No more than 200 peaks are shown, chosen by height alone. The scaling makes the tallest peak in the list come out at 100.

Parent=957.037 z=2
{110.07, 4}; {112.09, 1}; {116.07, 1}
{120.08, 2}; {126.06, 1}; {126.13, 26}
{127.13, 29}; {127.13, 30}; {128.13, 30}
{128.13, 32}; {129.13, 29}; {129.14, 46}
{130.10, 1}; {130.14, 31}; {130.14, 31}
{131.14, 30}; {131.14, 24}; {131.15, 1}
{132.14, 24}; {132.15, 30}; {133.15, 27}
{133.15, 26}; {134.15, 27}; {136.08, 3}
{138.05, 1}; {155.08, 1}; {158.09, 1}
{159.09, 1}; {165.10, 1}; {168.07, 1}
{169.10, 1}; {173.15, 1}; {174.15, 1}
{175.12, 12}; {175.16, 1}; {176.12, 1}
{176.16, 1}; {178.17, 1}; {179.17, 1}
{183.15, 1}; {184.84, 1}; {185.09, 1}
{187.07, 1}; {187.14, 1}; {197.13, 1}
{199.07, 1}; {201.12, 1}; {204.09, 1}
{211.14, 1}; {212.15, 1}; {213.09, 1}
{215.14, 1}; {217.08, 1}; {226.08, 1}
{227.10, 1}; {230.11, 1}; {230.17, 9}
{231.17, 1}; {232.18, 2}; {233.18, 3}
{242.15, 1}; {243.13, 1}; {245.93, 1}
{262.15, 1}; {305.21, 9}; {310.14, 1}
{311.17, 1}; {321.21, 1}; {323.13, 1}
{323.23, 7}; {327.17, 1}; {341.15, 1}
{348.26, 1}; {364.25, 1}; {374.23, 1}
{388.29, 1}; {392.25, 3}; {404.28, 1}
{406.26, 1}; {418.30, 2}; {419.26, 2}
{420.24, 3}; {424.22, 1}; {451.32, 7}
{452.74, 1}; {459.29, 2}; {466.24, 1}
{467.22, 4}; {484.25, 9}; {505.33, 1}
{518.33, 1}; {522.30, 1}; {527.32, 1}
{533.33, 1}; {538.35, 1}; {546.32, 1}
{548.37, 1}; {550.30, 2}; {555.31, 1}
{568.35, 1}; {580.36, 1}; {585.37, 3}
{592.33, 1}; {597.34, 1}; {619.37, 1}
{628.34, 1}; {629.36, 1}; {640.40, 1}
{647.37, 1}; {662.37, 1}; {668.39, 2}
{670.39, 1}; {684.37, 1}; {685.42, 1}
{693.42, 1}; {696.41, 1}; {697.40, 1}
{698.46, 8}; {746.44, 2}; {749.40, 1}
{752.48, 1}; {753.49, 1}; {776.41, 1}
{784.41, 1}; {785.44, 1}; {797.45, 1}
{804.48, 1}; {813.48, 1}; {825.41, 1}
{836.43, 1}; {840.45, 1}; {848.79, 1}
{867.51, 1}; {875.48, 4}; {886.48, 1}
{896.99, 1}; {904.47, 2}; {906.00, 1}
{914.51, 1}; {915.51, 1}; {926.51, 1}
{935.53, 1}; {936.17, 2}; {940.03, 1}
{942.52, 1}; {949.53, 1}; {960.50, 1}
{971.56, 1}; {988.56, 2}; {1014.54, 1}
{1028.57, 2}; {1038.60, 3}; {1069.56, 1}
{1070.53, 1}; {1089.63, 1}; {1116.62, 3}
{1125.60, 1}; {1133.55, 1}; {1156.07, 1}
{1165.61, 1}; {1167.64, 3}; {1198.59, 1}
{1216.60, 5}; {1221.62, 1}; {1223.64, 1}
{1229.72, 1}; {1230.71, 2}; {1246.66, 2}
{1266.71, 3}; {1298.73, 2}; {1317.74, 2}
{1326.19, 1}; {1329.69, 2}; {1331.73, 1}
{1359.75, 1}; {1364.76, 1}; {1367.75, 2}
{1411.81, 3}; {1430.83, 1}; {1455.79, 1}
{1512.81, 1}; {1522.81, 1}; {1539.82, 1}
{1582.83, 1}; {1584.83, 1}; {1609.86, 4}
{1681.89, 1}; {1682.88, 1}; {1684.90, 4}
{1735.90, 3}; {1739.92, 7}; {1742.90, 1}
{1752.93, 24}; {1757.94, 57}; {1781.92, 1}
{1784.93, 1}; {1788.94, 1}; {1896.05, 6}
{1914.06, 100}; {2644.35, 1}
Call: (tmtpro)-PGSTVELQLSLPPDR
Confidence: 99%
Close rivals: none found
Modifications: a TMTpro tag on the N-terminus
Share of listed intensity explained: 60%
Observed mass: 1912.059 Da
Residues whose order the peaks leave open: P1-G2, P12-D14
Fragment ions: {"175.12": "y1 +R", "484.25": "y4 +PPD", "597.34": "y5 +L", "684.37": "y6 +S", "797.45": "y7 +L", "1038.60": "y9 +LQ", "1167.64": "y10 +E", "1266.71": "y11 +V", "1367.75": "y12 +T", "459.29": "b2 +(tmtpro)-PG", "546.32": "b3 +S", "647.37": "b4 +T", "746.44": "b5 +V", "875.48": "b6 +E", "988.56": "b7 +L", "1116.62": "b8 +Q", "158.09": "y1-NH3", "466.24": "y4-H2O", "467.22": "y4-NH3", "629.36": "b4-H2O", "1298.73": "b10-H2O", "1411.81": "b11-H2O", "518.33": "a3", "619.37": "a4", "112.09": "imm R-NH3", "305.21": "tag ion", "126.13": "reporter ion", "127.13": "reporter ion", "127.13": "reporter ion", "128.13": "reporter ion", "128.13": "reporter ion", "129.13": "reporter ion", "129.14": "reporter ion", "130.14": "reporter ion", "130.14": "reporter ion", "131.14": "reporter ion", "131.14": "reporter ion", "131.15": "reporter ion", "132.14": "reporter ion", "132.15": "reporter ion", "133.15": "reporter ion", "133.15": "reporter ion", "134.15": "reporter ion", "176.12": "y1 13C"}

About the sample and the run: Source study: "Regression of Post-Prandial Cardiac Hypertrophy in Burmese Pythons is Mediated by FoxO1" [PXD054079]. Sample from Python bivittatus. Peptides were generated by digestion with trypsin. For these measurements the instrument was Q Exactive HF-X. Peaks come from MaxQuant's processed lists, in which most multiply charged fragments are given as 1+.